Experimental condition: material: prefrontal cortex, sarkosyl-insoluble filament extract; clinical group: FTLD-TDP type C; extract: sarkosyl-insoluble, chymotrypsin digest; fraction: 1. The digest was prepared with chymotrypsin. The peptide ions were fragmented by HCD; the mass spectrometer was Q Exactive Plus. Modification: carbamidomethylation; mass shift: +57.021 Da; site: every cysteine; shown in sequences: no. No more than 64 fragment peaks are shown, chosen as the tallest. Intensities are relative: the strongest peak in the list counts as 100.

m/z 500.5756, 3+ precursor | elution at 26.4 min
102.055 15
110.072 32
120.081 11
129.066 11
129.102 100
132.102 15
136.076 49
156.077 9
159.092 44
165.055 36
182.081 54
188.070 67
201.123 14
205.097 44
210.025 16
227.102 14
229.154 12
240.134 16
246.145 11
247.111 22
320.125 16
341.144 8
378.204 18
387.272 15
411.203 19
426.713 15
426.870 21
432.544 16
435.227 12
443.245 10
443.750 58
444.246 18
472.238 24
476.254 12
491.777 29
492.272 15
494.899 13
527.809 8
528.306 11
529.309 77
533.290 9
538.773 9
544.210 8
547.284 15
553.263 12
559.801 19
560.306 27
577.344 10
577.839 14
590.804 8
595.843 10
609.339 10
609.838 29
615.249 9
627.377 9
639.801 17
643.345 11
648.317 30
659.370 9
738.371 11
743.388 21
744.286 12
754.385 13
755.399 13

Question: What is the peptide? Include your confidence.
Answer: KEEQKLEAHSDW, 99%

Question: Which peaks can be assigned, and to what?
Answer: y1 205.097 | y2 320.125 | y4 544.210 | y5 615.249 | y6 744.286 | b5 643.345 | b7 2+ 443.245 | b9 2+ 547.284 | b10 2+ 590.804 | b11 2+ 648.317 | b2-H2O 240.134 | b9-NH3 2+ 538.773 | b11-NH3 2+ 639.801 | p-NH3 3+ 494.899 | imm. E 102.055 | imm. H 110.072 | imm. W 159.092

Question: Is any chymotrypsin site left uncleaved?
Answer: The enzyme failed to cut after L6, giving a count of 1.

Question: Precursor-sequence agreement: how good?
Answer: The error is -0.2 ppm relative to the theoretical m/z of 500.5757.

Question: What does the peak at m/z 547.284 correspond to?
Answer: Peak at m/z 547.284, assigned b9 2+: the first 9 residues (KEEQKLEAH), charge 2+.